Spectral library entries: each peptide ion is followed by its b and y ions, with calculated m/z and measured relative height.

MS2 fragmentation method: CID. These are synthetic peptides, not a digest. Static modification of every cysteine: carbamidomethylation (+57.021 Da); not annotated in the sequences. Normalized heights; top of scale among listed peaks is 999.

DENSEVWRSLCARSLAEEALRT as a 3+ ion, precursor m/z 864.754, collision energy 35
[1216.559, 43] (b10)
[1159.047, 174] (b20^2)
[1145.627, 261] (y10)
[1103.475, 174] (b9)
[1102.505, 565] (b19^2)
[1066.987, 999] (b18^2)
[1016.443, 87] (b8)
[1009.534, 130] (y17^2)
[1002.466, 434] (b17^2)
[989.526, 391] (y9)
[937.944, 130] (b16^2)
[902.494, 174] (y8)
[845.884, 87] (b14^2)
[802.368, 261] (b13^2)
[789.410, 478] (y7)
[788.909, 217] (y14^2)
[745.393, 174] (y13^2)
[718.373, 87] (y6)
[688.799, 87] (b11^2)
[674.263, 130] (b6)
[608.783, 43] (b10^2)
[589.330, 261] (y5)
[460.288, 304] (y4)
[359.120, 87] (b3)

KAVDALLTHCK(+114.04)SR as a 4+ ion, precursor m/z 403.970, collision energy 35
[664.320, 30] (y4)
[657.833, 10] (y10^2)
[600.319, 30] (y9^2)
[598.356, 250] (b6)
[564.801, 150] (y8^2)
[508.259, 529] (y7^2)
[504.289, 20] (y3)
[495.593, 10] (y12^3)
[485.272, 480] (b5)
[480.254, 20] (b12^3)
[475.277, 10] (b9^2)
[471.914, 10] (y11^3)
[451.717, 999] (y6^2)
[414.235, 50] (b4)
[356.224, 20] (b7^2)
[332.663, 10] (y4^2)
[299.682, 20] (b6^2)
[262.151, 10] (y2)

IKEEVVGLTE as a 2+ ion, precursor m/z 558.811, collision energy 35
[1003.531, 30] (y9)
[969.562, 250] (b9)
[875.436, 150] (y8)
[868.514, 759] (b8)
[755.430, 50] (b7)
[746.393, 20] (y7)
[698.408, 999] (b6)
[617.350, 90] (y6)
[599.340, 350] (b5)
[518.282, 380] (y5)
[502.269, 30] (y9^2)
[500.271, 110] (b4)
[485.284, 130] (b9^2)
[434.761, 10] (b8^2)
[419.214, 300] (y4)
[371.229, 50] (b3)
[362.192, 20] (y3)
[249.108, 460] (y2)
[242.186, 60] (b2)

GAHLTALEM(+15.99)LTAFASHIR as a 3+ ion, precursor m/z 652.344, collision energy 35
[1053.540, 71] (b10)
[1015.568, 89] (y9)
[940.456, 107] (b9)
[913.983, 125] (y16^2)
[902.484, 268] (y8)
[890.956, 161] (b17^2)
[845.453, 660] (y15^2)
[834.414, 107] (b16^2)
[801.437, 357] (y7)
[793.420, 125] (b8)
[788.911, 999] (y14^2)
[765.885, 54] (b15^2)
[738.387, 268] (y13^2)
[730.399, 464] (y6)
[722.369, 89] (b14^2)
[702.869, 143] (y12^2)
[686.850, 54] (b13^2)
[664.378, 89] (b7)
[646.327, 268] (y11^2)
[613.316, 107] (b12^2)
[583.331, 357] (y5)
[581.805, 232] (y10^2)
[577.797, 161] (b11^2)
[551.294, 161] (b6)
[527.273, 89] (b10^2)
[512.294, 339] (y4)
[508.288, 89] (y9^2)
[480.257, 107] (b5)
[470.731, 107] (b9^2)
[451.746, 125] (y8^2)
[425.262, 107] (y3)
[401.222, 54] (y7^2)
[397.214, 54] (b8^2)
[379.209, 161] (b4)
[365.703, 71] (y6^2)
[288.203, 54] (y2)
[266.125, 161] (b3)
[213.135, 36] (y3^2)